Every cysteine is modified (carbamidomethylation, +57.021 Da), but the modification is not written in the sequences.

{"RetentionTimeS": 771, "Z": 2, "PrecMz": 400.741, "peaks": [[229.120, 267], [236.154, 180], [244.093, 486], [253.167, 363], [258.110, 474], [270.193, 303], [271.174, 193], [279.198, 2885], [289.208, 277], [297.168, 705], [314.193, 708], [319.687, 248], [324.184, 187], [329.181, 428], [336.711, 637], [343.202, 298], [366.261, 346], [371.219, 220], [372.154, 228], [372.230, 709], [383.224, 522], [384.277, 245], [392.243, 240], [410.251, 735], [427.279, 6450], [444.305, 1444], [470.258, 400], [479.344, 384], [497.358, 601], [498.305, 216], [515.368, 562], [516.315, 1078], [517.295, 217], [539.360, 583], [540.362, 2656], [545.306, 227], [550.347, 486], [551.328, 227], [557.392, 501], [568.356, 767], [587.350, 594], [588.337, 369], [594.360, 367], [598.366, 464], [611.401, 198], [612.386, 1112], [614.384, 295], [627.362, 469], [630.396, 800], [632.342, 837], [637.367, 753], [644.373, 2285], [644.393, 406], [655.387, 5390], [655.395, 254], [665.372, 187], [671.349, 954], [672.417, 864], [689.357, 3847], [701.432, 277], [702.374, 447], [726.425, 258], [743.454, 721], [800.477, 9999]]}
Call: GADILRR - 0.95
Modified residues: none
Formula: C33H61N13O10
Calculated monoisotopic mass: 799.4664 Da
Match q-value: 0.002
Order not fixed by the main ion series: none
Interpreted peaks: 444.31 (y3 +LRR), 557.39 (y4 +I), 279.20 (y4 2+), 672.42 (y5 +D), 336.71 (y5 2+), 743.45 (y6 +A), 372.23 (y6 2+), 244.09 (b3 +GAD), 470.26 (b5 +IL), 314.19 (y2-NH3), 427.28 (y3-NH3), 540.36 (y4-NH3), 655.39 (y5-NH3), 726.43 (y6-NH3), 800.48 (prec), 498.31 (DILR internal)

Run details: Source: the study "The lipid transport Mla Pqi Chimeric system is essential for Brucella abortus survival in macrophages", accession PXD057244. The sample under study is from Brucella abortus. Protease used: trypsin. The spectra were recorded on timsTOF Pro.